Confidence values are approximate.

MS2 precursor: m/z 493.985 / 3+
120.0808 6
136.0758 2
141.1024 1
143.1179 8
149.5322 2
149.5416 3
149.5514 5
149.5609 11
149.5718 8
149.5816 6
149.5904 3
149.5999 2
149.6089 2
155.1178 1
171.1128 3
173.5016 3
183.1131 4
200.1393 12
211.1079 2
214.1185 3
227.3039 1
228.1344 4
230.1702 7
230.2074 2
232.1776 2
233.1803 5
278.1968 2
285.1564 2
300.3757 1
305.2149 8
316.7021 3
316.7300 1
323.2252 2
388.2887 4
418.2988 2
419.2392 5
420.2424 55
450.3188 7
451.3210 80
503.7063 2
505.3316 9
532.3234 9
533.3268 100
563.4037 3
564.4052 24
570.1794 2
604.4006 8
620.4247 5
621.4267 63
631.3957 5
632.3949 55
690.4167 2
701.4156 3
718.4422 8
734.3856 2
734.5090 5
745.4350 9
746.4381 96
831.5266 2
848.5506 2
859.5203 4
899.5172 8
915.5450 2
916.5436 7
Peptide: (+304.21)-DLVNIGLK(+304.21) (secure, 99%)
Share of listed intensity explained: 79% | Backbone bonds with an ion: 7 of 7 | Protein: Transmembrane protein 43 (Tmem43, Q9DBS1) | Observed mass: 1478.933 Da | Residues the ladder does not order: none
Peak assignments:
y1	451.3210
y2	564.4052
y3	621.4267
y4	734.5090
y5	848.5506
b1	420.2424
b2	533.3268
b3	632.3949
b4	746.4381
b5	859.5203
b6	916.5436
y5-NH3	831.5266
b6-NH3	899.5172
a2	505.3316
a3	604.4006
a4	718.4422
int. IG-CO	143.1179
int. IG	171.1128
int. NI-CO	200.1393
int. VN	214.1185
int. NI	228.1344
int. NIG	285.1564
cleaved tag	305.2149

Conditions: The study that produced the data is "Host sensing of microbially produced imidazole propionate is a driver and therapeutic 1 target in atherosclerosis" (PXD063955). This one is from Mus musculus. Protein digestion was performed with trypsin. Fragment spectra were generated by HCD and measured on Orbitrap Fusion.